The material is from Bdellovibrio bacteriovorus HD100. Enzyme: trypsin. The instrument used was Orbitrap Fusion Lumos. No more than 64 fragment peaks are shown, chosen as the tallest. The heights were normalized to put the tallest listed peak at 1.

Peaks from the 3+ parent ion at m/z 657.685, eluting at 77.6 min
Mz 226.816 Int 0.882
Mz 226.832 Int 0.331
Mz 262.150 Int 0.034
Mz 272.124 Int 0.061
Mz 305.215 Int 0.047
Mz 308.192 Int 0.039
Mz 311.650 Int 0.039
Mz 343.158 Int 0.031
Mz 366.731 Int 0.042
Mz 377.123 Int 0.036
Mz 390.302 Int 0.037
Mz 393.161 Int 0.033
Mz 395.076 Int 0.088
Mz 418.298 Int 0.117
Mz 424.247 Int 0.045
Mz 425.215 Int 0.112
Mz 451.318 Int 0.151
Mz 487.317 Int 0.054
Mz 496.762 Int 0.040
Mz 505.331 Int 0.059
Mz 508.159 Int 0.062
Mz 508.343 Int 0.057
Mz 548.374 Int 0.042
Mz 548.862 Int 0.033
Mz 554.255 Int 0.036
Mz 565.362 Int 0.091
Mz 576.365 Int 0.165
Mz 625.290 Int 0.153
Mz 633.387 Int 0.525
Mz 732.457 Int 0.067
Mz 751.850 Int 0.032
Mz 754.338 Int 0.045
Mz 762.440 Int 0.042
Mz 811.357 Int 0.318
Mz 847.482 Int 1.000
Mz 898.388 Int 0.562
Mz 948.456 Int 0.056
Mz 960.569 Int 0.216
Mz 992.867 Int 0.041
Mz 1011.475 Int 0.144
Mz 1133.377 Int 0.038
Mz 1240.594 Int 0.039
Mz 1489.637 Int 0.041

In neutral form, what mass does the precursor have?
1970.033 Da, from (m/z − 1.00728) × 3.

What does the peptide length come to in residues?
A total of 16 residues.

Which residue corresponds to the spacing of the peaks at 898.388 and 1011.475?
The gap amounts to 113.087; the matching residue is leucine or isoleucine (L/I) at residue mass 113.084.

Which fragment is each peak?
m/z 262.150: y(2) +SR
m/z 425.215: y(3) +Y
m/z 554.255: y(4) +E
m/z 625.290: y(5) +A
m/z 754.338: y(6) +E
m/z 811.357: y(7) +G
m/z 898.388: y(8) +S
m/z 1011.475: y(9) +L
m/z 418.298: b(1) +[TMTpro]-L
m/z 505.331: b(2) +S
m/z 576.365: b(3) +A
m/z 633.387: b(4) +G
m/z 732.457: b(5) +V
m/z 847.482: b(6) +D
m/z 960.569: b(7) +L
m/z 487.317: b(2)-H2O
m/z 390.302: a(1)
m/z 548.374: a(3)
m/z 272.124: internal-GVD
m/z 343.158: internal-AGVD
m/z 305.215: intact tag

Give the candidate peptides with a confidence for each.
[TMTpro]-LSAGVDLLSGEAEYSR
Estimated probability: 99%